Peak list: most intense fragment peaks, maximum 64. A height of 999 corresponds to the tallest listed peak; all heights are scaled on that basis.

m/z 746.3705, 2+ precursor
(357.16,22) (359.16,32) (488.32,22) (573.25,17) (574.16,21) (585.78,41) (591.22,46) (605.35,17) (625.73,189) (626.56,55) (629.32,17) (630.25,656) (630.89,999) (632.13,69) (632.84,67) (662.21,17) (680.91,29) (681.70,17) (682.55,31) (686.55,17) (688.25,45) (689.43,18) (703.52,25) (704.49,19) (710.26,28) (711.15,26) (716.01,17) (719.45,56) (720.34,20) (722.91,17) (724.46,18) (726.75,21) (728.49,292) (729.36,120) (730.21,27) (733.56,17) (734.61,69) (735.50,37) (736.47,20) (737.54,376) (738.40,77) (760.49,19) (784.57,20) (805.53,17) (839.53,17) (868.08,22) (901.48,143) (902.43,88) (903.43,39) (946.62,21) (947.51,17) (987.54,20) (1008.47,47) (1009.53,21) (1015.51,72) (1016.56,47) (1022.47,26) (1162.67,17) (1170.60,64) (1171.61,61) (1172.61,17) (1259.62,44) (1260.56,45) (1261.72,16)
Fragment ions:
357.16,y3
488.32,y4
574.16,b5-NH3
591.22,b5
630.25,y11++
680.91,y12++
688.25,b6
689.43,b6 isotope
737.54,parent-H2O++
901.48,y8
902.43,y8 isotope
1015.51,y9
1016.56,y9 isotope
1259.62,y11
Leading candidate: MTPFNPTTNMPLK
Confidence in the match: 99%
PTMs: none
Elemental formula: C66H106N16O19S2
Theoretical neutral mass: 1490.7262 Da
Precursor error: +0.2 ppm
Explained intensity: 35%
Bond coverage: 7 of 12
Neutral mass: 1490.726 Da
Order taken from the database: P3-F4, T7-N9, P11-K13

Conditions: Material from Chlamydomonas reinhardtii was analysed. The protease used was trypsin. Fragment masses are of low resolution, good to about 0.5 m/z.